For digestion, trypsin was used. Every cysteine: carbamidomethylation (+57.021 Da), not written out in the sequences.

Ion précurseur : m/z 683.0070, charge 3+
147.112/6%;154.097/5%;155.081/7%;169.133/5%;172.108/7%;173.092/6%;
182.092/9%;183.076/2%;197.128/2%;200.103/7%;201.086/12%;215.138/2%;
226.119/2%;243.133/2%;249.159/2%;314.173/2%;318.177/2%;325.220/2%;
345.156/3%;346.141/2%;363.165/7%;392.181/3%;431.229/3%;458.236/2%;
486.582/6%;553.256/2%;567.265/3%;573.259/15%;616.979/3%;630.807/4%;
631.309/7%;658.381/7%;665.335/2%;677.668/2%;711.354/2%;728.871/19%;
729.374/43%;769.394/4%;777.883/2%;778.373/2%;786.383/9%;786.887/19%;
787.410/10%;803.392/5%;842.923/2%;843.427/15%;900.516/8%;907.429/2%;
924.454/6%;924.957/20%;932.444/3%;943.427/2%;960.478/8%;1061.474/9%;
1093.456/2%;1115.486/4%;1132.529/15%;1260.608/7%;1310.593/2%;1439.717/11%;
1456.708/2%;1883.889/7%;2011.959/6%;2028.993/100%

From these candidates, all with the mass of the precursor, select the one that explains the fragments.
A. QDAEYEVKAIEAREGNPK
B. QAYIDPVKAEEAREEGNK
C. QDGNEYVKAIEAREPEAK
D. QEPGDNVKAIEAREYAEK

The answer is B. Matched b and y ions by option: 1 for A, 15 for B, 1 for C and 2 for D.

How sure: 0.99
Assigned peaks: 147.11 -> y1, 318.18 -> y3, 803.39 -> y7, 932.44 -> y8, 1061.47 -> y9, 1132.53 -> y10, 1260.61 -> y11, 630.81 -> y11^2+, 728.87 -> y13^2+, 786.38 -> y14^2+, 842.92 -> y15^2+, 924.45 -> y16^2+, 200.10 -> b2, 363.17 -> b3, 787.41 -> b7, 1115.49 -> y10-NH3, 1439.72 -> y13-NH3, 777.88 -> y14-NH3^2+, 182.09 -> b2-H2O, 183.08 -> b2-NH3, 345.16 -> b3-H2O, 346.14 -> b3-NH3, 458.24 -> b4-H2O, 573.26 -> b5-H2O, 769.39 -> b7-H2O, 1883.89 -> b17-NH3, 172.11 -> a2, 325.22 -> PVK internal, 392.18 -> YID internal